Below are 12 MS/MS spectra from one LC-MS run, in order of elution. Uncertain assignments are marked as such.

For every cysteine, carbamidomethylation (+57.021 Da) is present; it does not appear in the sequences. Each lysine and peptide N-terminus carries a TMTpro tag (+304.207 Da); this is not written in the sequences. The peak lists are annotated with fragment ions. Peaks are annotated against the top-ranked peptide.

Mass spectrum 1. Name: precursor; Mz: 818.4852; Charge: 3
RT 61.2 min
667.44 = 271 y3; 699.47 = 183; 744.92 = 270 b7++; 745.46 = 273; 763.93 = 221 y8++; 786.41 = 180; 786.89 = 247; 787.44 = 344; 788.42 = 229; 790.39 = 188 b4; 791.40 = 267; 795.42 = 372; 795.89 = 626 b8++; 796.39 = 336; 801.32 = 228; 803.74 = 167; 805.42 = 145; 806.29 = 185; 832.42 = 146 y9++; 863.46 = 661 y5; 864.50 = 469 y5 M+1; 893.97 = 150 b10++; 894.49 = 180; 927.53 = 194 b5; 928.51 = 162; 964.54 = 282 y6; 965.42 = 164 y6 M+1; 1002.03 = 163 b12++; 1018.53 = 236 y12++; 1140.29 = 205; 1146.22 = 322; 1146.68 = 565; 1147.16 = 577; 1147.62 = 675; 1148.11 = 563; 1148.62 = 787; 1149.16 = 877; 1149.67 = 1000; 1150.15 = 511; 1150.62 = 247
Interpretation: LCVLHEKTPVSEK as its M+1 isotope, probability 99%
Mods: only the fixed ones
Share of listed intensity explained: 29%

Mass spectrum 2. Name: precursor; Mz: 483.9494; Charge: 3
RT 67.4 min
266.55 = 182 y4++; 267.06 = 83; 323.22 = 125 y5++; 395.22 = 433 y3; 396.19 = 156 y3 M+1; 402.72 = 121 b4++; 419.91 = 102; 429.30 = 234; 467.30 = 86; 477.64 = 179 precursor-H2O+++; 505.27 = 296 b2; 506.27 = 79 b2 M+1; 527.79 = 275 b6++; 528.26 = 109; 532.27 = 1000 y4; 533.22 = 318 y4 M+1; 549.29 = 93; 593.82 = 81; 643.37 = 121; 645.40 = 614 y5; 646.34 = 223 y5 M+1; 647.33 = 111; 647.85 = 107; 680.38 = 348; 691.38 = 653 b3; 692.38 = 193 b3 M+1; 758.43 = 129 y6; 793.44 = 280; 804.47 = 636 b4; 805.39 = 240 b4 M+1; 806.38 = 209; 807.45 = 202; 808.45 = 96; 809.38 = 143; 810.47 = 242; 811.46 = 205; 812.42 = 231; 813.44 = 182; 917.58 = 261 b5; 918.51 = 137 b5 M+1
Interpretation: TVWLIHGYR as its M+1 isotope, probability 85% or none of these, probability 15%
Mods: only the fixed ones
Share of listed intensity explained: 66%

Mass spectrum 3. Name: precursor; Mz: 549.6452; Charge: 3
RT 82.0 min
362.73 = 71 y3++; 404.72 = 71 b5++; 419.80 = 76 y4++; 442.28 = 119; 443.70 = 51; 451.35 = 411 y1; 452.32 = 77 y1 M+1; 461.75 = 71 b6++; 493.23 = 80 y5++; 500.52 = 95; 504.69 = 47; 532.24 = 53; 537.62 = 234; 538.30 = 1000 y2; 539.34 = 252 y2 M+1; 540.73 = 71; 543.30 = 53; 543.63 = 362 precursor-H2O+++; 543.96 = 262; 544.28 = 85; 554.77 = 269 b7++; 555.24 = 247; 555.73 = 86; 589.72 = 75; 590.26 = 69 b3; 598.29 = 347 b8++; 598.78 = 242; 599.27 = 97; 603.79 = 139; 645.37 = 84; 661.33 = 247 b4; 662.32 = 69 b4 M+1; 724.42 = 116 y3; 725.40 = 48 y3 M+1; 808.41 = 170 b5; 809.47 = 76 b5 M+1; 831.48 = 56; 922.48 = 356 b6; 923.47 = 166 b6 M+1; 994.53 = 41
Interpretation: VDAAFNWSK as its M+1 isotope, probability 99%
Mods: only the fixed ones
Share of listed intensity explained: 67%

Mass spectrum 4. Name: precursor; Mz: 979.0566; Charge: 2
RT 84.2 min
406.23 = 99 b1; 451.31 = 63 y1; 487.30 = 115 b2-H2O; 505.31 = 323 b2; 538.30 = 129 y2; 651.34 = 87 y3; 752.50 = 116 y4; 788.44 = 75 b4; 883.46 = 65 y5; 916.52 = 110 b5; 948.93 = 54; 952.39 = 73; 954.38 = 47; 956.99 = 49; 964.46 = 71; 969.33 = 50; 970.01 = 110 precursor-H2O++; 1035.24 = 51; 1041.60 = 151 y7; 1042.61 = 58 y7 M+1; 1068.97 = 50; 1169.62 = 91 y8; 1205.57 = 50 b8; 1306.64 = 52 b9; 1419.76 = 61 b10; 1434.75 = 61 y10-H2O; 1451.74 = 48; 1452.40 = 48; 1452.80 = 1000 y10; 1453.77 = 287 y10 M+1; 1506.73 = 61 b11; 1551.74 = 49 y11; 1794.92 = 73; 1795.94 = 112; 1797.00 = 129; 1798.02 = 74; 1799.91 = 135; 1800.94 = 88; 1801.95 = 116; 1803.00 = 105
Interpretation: TVPWQGTMTLSK, probability 99%
Mods: only the fixed ones
Precursor mass error: -0.7 ppm
Share of listed intensity explained: 70%

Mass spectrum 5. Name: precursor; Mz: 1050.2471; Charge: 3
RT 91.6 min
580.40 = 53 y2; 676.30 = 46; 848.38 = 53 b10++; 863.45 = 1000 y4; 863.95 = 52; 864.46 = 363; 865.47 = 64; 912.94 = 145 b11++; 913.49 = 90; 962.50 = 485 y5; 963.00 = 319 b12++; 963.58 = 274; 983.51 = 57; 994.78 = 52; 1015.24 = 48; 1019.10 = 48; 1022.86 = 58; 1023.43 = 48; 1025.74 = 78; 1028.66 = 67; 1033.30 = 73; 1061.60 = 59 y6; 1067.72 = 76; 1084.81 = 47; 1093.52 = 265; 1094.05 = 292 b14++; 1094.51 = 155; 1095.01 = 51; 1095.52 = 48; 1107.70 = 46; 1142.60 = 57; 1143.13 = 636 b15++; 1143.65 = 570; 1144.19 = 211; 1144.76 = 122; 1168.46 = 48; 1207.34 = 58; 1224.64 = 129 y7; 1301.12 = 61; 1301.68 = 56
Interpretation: KLGQSLDCNAEVYVVPWEK as its M+1 isotope, probability 80% or KLGQSLDCN(deam)AEVYVVPWEK, probability 5% or none of these, probability 15%
The 1 Da shift has two readings: isotope or deamidation.
From protein: Cystatin kininogen-type domain-containing protein (KNG1, G7MK69)
Location: 344-362
Protein's organism: Macaca mulatta

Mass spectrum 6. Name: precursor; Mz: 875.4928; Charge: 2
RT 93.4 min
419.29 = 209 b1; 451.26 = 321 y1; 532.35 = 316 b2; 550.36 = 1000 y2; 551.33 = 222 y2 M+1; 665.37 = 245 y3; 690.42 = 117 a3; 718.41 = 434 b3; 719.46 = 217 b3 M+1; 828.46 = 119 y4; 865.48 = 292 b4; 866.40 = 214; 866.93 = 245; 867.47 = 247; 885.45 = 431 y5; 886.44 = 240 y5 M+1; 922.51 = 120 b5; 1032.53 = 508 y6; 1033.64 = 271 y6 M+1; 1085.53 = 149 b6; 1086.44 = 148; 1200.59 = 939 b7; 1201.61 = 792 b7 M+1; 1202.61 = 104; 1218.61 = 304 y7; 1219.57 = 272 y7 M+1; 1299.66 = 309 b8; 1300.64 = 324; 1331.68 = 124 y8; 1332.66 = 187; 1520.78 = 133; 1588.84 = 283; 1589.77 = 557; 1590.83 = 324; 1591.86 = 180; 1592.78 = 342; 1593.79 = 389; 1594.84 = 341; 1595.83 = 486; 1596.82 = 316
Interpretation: NLWFGYDVK, probability 99%
Mods: only the fixed ones
Precursor mass error: -2.1 ppm
Share of listed intensity explained: 62%

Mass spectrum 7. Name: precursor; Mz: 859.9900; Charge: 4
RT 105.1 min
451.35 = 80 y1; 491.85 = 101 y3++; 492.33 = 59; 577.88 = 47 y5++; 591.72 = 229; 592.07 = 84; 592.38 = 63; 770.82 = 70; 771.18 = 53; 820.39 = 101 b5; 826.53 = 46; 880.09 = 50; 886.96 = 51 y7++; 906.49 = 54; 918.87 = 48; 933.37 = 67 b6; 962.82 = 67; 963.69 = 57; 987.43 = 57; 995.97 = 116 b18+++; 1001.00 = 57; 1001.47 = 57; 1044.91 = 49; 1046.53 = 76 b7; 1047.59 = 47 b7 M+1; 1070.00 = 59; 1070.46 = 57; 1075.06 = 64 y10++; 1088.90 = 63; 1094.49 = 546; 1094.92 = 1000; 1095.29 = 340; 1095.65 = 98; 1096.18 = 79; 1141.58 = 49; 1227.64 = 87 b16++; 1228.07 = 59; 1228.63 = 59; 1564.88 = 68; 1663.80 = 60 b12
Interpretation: MGPTELLIEMEDWKGDKVK as its M+1 isotope, probability 99%
Mods: only the fixed ones
Share of listed intensity explained: 20%

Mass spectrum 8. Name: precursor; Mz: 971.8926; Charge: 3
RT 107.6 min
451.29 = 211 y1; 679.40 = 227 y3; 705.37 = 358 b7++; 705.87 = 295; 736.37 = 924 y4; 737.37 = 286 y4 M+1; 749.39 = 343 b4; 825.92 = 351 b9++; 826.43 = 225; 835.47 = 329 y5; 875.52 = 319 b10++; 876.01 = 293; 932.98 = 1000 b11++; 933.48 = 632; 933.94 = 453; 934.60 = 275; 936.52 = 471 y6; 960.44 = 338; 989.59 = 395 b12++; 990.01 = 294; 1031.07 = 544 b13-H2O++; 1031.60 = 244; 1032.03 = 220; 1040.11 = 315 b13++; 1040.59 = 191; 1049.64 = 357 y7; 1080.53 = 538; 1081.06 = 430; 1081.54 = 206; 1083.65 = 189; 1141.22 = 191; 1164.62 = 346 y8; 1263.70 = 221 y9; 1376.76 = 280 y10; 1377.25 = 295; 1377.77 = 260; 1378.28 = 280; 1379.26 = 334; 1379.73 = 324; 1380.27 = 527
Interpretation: TIDDLKDQIVDLTVGNNK, probability 99%
Mods: only the fixed ones
Precursor mass error: -2.8 ppm
Share of listed intensity explained: 51%

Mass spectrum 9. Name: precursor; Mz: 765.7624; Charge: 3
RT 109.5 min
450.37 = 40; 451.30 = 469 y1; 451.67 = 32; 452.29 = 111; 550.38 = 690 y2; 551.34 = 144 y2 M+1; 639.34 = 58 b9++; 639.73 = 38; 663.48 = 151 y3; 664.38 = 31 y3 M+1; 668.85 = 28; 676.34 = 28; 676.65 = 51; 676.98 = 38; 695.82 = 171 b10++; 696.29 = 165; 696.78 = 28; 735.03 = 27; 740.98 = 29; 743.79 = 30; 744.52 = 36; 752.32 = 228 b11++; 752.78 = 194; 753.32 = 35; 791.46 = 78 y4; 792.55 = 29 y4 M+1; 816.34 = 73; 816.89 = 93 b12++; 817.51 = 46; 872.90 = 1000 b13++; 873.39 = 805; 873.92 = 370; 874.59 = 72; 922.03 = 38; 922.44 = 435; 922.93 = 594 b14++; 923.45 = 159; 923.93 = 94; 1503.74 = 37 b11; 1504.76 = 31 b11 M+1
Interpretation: ASFNGM(ox)YADLLQLVK as its M+1 isotope, probability 90%
Mods: oxidation on M6
Share of listed intensity explained: 56%
From protein: BPI fold-containing family B member 1 (BPIFB1, A0A5F8A3R2)
Location: 253-267
Protein's organism: Macaca mulatta

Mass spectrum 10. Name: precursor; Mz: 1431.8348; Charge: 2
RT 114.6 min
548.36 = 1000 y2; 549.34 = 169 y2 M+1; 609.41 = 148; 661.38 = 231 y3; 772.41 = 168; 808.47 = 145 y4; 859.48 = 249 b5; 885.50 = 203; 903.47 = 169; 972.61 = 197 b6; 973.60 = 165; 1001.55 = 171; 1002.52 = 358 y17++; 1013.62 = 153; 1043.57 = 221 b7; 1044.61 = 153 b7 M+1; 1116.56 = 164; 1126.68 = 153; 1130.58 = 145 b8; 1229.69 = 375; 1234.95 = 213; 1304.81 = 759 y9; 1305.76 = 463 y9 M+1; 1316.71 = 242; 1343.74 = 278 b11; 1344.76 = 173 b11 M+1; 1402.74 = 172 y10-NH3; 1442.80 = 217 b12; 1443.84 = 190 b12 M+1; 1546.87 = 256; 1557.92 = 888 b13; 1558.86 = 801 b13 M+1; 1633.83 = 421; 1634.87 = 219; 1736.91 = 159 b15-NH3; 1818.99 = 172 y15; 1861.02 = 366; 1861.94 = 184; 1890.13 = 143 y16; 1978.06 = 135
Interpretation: LLEAQIASGGVVDPVNSVFLPK as its M+1 isotope, probability 90%
Mods: only the fixed ones
Share of listed intensity explained: 65%

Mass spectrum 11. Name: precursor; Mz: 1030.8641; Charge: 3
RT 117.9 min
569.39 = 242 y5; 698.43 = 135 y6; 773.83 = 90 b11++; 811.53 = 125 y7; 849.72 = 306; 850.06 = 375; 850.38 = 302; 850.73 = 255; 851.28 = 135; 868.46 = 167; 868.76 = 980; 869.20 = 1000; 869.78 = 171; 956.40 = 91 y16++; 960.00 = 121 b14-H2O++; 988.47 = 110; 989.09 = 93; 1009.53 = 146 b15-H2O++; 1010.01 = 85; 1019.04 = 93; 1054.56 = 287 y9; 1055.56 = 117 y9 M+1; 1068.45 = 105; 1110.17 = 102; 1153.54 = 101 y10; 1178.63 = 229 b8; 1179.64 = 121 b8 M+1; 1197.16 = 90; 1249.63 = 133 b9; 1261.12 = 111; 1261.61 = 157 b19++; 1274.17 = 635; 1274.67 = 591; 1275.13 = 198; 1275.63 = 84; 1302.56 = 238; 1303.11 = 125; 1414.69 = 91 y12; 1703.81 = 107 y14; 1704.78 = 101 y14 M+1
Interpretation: GQVITFLDAHCECTVGWLEPLLAR as its M+1 isotope, probability 85% or none of these, probability 15%
Mods: only the fixed ones
Share of listed intensity explained: 27%

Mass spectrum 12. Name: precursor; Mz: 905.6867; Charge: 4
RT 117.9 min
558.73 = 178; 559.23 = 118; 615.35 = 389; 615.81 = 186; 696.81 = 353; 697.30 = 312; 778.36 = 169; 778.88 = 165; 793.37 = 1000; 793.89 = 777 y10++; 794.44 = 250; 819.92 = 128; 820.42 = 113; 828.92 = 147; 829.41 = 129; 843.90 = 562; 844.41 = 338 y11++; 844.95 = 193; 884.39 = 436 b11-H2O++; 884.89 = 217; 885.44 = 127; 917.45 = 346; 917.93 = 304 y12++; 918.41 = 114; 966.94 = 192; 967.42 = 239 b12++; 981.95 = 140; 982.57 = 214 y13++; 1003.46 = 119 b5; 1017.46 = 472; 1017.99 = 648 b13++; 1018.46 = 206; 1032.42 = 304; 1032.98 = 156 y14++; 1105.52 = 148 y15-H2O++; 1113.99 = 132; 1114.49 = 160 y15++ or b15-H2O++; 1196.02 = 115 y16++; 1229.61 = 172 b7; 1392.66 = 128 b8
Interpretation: DWSFYLLYYTEFTPN(deam)EKDEYACR, probability 45% or DWSFYLLYYTEFTPNEKDEYACR as its M+1 isotope, probability 45%
The 1 Da shift has two readings: isotope or deamidation.

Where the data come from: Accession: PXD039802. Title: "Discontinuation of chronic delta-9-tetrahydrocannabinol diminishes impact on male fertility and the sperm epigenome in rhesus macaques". Organism(s): Macaca mulatta. Sample details: run type: fraction series; material: seminal fluid; mixed conditions: pre-THC, moderate THC, heavy THC and post-discontinuation samples plus pooled reference. Digestion of the proteins employed trypsin. Spectra from Orbitrap Fusion. MS2 resolution: low (0.5 m/z tolerance).